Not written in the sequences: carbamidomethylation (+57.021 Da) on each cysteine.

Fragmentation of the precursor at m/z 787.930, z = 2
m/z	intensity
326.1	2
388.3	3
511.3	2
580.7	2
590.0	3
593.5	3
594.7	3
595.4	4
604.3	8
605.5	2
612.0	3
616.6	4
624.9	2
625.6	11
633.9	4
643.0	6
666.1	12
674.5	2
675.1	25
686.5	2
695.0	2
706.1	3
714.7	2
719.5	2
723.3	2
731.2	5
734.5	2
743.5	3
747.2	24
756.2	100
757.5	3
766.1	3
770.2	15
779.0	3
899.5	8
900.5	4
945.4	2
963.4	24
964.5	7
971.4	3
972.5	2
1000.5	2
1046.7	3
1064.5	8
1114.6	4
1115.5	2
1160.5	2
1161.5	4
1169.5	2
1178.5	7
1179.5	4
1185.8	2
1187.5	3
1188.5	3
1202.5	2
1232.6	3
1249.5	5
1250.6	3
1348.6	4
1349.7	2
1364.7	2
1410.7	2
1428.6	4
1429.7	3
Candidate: ILVANTPM[Oxidation]DTDKIK 0.99
Modified residues: oxidation on M8 | Chemical formula: C68H119N17O23S | Monoisotopic mass: 1573.8385 Da | Backbone bonds with an ion: 8 of 13 | Taxon: Trypanosoma brucei
Identified fragments: 388.3: y3, 604.3: y5, 963.4: y8, 1064.5: y9, 1178.5: y10, 1249.5: y11, 625.6: y11++, 1348.6: y12, 675.1: y12++, 326.1: b3, 971.4: b9, 1187.5: b11, 1428.6: b13, 945.4: y8-H2O, 1160.5: y10-H2O, 1161.5: y10-NH3, 1232.6: y11-NH3, 666.1: y12-H2O++, 595.4: b6-NH3, 1410.7: b13-H2O, 779.0: precursor-H2O++, 605.5: y5 isotope, 964.5: y8 isotope, 972.5: b9 isotope, 1179.5: y10 isotope, 1188.5: b11 isotope, 1250.6: y11 isotope, 1349.7: y12 isotope, 1429.7: b13 isotope

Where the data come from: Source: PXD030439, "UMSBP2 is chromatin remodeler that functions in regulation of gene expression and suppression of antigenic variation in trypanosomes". Organism: Trypanosoma brucei. The sample: material: cell lysate; treatment: affinity pull-down with TbUMSBP2 bait; extract: high-salt eluate, SDS-PAGE gel band, tryptic digest. The digesting enzyme was trypsin. Acquisition: CID on LTQ Orbitrap. Fragment tolerance: 0.5 m/z.